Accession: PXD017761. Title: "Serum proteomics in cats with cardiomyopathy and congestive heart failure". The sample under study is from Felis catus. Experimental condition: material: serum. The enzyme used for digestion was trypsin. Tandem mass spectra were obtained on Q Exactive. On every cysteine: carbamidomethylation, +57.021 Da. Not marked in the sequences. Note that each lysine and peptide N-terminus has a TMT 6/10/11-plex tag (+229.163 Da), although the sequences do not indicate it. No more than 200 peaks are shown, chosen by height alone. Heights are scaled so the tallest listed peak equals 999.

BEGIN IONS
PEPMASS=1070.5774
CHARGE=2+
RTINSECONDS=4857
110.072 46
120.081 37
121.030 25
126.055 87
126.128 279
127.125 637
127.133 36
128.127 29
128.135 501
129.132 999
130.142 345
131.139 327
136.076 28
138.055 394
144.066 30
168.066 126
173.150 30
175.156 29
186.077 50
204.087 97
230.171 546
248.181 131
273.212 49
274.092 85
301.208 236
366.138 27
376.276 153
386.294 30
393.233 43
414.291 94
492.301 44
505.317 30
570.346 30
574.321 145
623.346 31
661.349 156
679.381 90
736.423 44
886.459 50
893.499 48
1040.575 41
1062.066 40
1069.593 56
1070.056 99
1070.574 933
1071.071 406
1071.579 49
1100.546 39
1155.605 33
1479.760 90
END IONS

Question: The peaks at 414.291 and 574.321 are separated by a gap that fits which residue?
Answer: The match is cysteine (C) with carbamidomethylation: gap 160.030, residue mass 160.031.

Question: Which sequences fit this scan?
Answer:
#1 ALCSPQVDFTLSSEK (0.99)

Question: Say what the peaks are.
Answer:
y1 +K 376.276
y2 +E 505.317
y4 +SS 679.381
y6 +TL 893.499
y7 +F 1040.575
y8 +D 1155.605
y11 +PQV 1479.760
b1 +A 301.208
b2 +L 414.291
b3 +C 574.321
b4 +S 661.349
b6 +PQ 886.459
b8 +VD 1100.546
a1 273.212
a2 386.294
parent-NH3++ 1062.066
parent++ 1070.574
imm(F) 120.081
intact tag 230.171
tag reporter 126.128
tag reporter 127.125
tag reporter 127.133
tag reporter 128.127
tag reporter 128.135
tag reporter 129.132
tag reporter 130.142
tag reporter 131.139
parent++ M+1 1071.071
parent++ M+2 1071.579

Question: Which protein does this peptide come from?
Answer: C4a anaphylatoxin (A0ABI7YU38), residues 171 to 185.

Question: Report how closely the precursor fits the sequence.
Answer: The error is +5.4 ppm, given a calculated m/z of 1070.5717.

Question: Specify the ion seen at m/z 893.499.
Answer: At m/z 893.499 the ion is y6, which denotes the last 6 residues (TLSSEK), charge 1+.

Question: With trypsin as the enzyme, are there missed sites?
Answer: It has none.